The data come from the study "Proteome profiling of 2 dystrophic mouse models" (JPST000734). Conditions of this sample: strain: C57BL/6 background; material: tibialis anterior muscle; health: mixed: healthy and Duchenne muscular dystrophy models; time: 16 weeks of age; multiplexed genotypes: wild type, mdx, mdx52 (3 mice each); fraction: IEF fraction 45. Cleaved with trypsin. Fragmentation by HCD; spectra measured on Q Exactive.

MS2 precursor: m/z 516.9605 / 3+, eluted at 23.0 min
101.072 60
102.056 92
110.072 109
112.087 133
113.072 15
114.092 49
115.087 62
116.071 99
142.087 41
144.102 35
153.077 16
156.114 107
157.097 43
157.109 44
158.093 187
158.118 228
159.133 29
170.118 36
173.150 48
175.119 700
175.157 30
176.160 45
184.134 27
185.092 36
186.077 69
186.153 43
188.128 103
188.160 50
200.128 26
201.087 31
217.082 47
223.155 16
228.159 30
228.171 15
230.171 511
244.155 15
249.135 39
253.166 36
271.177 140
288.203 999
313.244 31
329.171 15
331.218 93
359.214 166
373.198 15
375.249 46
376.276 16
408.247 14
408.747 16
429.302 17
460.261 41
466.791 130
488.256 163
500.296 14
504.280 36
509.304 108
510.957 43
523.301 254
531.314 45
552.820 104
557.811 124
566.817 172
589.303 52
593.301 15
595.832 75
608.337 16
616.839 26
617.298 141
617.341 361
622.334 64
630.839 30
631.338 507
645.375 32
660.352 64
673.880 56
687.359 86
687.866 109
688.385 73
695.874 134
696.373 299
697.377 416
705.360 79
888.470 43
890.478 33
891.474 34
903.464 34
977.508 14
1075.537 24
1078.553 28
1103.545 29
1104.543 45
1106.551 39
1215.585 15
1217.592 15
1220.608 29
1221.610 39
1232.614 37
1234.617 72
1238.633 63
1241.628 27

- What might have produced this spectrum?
    (tmt)-EEEAK(tmt)SELR | high, 99%

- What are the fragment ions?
  175.12 is y1, 288.20 is y2, 504.28 is y4, 466.79 is y6++, 531.31 is y7++, 595.83 is y8++, 359.21 is b1, 488.26 is b2, 617.30 is b3, 523.30 is b5++, 566.82 is b6++, 631.34 is b7++, 157.11 is y1-H2O, 158.09 is y1-NH3, 271.18 is y2-NH3, 557.81 is b6-H2O++, 622.33 is b7-H2O++, 331.22 is a1, 460.26 is a2, 589.30 is a3, 510.96 is precursor-H2O+++, 201.09 is int(EA), 217.08 is int(SE), 429.30 is int(AK(tmt)), 645.38 is int(EAK(tmt)S), 102.06 is Imm-E, 112.09 is Imm-R-NH3, 230.17 is cleaved tag

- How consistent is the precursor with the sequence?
  Compared with the calculated m/z (516.9593), the error amounts to +2.3 ppm.

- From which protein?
  Translation initiation factor eIF2B subunit delta (Eif2b4, Q61749), residues 294 to 302.

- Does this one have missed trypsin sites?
  Cleavage did not occur after K5; the total is 1.

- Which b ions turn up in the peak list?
  b1, b2, b3, b5, b6 and b7.